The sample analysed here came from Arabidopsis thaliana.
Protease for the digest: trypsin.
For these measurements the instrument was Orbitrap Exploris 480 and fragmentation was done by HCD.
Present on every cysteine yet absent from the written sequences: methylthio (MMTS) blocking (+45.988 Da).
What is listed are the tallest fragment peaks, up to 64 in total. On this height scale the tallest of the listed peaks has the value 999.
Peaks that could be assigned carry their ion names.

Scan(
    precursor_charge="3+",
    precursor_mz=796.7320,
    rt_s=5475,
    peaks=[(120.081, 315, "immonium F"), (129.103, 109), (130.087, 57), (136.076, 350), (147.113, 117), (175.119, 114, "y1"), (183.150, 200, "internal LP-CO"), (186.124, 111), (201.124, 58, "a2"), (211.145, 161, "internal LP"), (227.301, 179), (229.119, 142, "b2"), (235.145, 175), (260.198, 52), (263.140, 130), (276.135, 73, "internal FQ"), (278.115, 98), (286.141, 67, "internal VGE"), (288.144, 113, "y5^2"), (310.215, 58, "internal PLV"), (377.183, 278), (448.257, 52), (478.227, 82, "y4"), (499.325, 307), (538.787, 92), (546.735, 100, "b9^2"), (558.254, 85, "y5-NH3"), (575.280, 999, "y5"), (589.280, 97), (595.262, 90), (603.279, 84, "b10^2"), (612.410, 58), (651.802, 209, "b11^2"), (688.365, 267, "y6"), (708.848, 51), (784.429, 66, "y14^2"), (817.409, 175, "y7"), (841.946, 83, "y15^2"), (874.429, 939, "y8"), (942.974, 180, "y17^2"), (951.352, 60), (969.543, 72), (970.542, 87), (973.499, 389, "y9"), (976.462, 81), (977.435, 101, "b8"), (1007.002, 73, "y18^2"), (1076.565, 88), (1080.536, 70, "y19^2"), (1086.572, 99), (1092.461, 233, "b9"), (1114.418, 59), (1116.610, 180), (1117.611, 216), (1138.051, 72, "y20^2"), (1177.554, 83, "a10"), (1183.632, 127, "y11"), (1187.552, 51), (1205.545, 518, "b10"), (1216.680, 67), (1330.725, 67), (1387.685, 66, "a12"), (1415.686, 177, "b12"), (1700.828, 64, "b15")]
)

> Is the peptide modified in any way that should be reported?
The answer is no.

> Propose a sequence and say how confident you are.
LDFQSDDRDLPLVGEIPSSER
Confidence: 0.90

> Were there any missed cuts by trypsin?
Uncut after R8; total 1.

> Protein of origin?
Protein transport protein SEC31 homolog B (SEC31B, Q8L611), residues 46 to 66; the same sequence is also encoded elsewhere (other genes: 3).

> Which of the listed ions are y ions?
y1, y4, y5, y6, y7, y8, y9, y11, y14, y15, y17, y18, y19 and y20.